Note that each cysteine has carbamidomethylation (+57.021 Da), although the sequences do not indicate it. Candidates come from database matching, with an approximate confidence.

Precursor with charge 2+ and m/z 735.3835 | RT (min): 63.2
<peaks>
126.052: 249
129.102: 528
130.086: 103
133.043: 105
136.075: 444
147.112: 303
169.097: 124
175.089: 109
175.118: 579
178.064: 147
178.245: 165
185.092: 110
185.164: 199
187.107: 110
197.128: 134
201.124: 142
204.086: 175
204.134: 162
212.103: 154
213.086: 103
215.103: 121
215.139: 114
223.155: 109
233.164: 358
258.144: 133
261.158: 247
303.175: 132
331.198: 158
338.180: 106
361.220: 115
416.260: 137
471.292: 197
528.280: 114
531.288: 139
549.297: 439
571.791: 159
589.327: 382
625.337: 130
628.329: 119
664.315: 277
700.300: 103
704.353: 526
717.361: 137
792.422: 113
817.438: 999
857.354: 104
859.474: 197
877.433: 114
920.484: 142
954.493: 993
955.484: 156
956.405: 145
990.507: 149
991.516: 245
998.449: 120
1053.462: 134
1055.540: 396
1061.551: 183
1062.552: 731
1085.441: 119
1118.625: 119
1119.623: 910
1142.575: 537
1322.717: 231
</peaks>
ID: VDLSTHIDTEAIR
Confidence in the match: 99%
Precursor mass error: +0.2 ppm; Precursor neutral mass: 1468.752 Da
What each peak is: 175.118 y1, 187.107 a2, 215.103 b2, 528.280 y9++, 571.791 y10++, 589.327 y5, 628.329 y11++, 704.353 y6, 817.438 y7, 954.493 y8, 1055.540 y9, 1142.575 y10

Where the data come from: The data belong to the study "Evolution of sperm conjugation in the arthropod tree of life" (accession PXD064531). Recorded for this sample: organism: Cuerna striata; material: spermatostyles (pooled from several males); extract: SDS-PAGE gel slice, in-gel tryptic digest; fraction: gel slice 4. Protein cleavage by trypsin. MS instrument: Orbitrap Fusion Lumos.